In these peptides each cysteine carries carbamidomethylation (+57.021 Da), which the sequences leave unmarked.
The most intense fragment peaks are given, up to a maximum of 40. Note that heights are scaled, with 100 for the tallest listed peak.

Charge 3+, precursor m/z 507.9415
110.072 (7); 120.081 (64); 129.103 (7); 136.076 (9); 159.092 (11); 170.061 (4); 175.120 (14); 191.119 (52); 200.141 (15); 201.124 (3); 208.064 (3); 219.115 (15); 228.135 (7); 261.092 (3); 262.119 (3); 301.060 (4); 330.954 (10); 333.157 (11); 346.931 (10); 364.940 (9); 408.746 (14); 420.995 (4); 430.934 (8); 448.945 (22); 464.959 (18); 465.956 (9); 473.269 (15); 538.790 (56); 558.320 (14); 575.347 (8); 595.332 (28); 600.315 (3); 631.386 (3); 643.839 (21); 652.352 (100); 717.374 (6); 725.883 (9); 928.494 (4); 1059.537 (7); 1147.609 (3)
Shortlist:
1. AFNIMEIQPFRR - 99%
Modified residues: none; Monoisotopic mass: 1520.7922 Da; Mass error: +6.9 ppm; Matched intensity: 75%; Cleavages seen: 8 of 11; From protein: Semaphorin-7A (SEMA7A, O75326); Residues the ladder does not order: I7-Q8, P9-R11
Interpreted peaks:
120.081,imm. F
175.120,y1
191.119,a2
200.141,internal-NI-CO
219.115,b2
228.135,internal-NI
261.092,internal-ME
262.119,internal-FN
333.157,b3
408.746,y6++
473.269,y7++
538.790,y8++
558.320,y4-NH3
575.347,y4
595.332,y9++
643.839,y10-NH3++
652.352,y10++
717.374,y11-NH3++
725.883,y11++
1059.537,y8-NH3

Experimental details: Derived from Homo sapiens. Peptide fragmentation: HCD.